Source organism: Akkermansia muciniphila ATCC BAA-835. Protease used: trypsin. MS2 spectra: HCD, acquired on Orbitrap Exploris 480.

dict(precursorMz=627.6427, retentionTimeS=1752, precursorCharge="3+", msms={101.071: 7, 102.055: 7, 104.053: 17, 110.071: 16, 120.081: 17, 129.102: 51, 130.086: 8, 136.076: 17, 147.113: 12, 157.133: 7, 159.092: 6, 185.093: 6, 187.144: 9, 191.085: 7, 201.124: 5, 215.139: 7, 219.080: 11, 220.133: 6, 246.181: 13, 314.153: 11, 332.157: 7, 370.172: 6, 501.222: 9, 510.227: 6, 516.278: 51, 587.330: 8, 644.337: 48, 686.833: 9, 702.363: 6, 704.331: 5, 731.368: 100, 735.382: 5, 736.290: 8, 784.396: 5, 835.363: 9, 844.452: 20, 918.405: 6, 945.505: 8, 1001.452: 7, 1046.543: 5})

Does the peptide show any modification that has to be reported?
None.

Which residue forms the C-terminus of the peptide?
K = lysine.

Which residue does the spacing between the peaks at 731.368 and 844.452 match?
Subtraction gives 113.084, which matches the residue mass of leucine or isoleucine (L/I) (113.084).

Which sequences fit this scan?
* MSLMESGVTTISGAPSGQK (prob. 99%)

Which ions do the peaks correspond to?
147.113 [y1 +K] | 516.278 [y5] | 644.337 [y7 +GA] | 731.368 [y8 +S] | 844.452 [y9 +I] | 945.505 [y10 +T] | 1046.543 [y11 +T] | 219.080 [b2 +MS] | 835.363 [b8] | 129.102 [y1-H2O] | 130.086 [y1-NH3] | 314.153 [b3-H2O] | 918.405 [b9-H2O] | 191.085 [a2] | 185.093 [int PS] | 187.144 [int TI-CO] | 201.124 [int SL] | 215.139 [int TI] | 370.172 [int PSGQ] | 101.071 [immonium Q] | 102.055 [immonium E] | 104.053 [immonium M]

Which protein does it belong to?
Tetratricopeptide repeat protein (Amuc_0965, B2UQR2), residues 183 to 201.

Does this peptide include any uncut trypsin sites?
No, none.

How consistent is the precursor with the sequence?
The deviation from the calculated m/z of 627.6413 is +2.3 ppm.